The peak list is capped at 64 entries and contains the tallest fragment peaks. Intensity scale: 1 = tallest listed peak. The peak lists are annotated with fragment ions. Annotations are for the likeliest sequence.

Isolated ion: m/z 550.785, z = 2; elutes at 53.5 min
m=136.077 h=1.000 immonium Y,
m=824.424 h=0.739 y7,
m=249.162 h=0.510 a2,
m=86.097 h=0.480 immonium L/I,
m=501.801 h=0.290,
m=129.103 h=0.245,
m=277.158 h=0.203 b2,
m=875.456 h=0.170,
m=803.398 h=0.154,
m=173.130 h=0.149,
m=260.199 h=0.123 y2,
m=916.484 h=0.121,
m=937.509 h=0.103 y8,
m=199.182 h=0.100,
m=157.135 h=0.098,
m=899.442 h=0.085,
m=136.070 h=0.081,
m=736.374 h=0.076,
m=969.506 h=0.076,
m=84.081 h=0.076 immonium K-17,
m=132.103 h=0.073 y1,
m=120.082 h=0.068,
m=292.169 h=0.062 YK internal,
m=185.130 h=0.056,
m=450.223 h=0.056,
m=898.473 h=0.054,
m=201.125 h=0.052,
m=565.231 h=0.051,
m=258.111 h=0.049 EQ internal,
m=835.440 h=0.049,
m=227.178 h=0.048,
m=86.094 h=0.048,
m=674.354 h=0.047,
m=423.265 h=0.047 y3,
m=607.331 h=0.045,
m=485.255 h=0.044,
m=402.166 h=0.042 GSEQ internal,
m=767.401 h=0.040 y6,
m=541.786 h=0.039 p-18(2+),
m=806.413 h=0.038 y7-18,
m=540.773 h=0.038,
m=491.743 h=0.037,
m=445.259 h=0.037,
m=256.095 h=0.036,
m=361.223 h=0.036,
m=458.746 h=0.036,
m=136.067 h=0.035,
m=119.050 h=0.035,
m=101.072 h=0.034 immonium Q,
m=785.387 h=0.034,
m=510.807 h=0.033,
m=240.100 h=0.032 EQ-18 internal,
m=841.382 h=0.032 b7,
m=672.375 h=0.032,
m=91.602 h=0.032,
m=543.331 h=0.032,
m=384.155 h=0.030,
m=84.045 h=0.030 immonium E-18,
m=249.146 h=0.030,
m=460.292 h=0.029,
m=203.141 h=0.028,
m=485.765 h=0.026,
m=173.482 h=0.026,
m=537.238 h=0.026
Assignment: YLGSEQYKL
Confidence: 0.99
Lower-ranked matches: none in contention
Mods: none
Elemental formula: C51H77N11O16
Monoisotopic mass: 1099.5550 Da
Intensity explained: 56%
Bonds covered: 6 of 8
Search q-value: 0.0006
Source protein: Transmembrane protein 126A (TMEM126A, Q9H061)
Position in protein: 172-180
Taxon: Homo sapiens
Neutral mass: 1099.555 Da
Probable second peptide in the scan: SLYEM[+15.9949]VSRV (2+, m/z 550.28): b2 at 201.125; y3 at 361.223; y4 at 460.292; y5 at 607.331; y6 at 736.374; y7 at 899.442

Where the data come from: The material is from Homo sapiens. The sample: run type: fraction series; strain: SK-N-MC expressing HLA-A*02:01; material: cells; health: Ewing sarcoma; treatment: interferon gamma; dose: 100 IU/mL; time: 24 h; extract: HLA class I peptides (bb7.2 immunoprecipitation); fraction: 8. Protease treatment was omitted before the peptides were measured. Note that the data were acquired on Orbitrap Fusion with HCD fragmentation.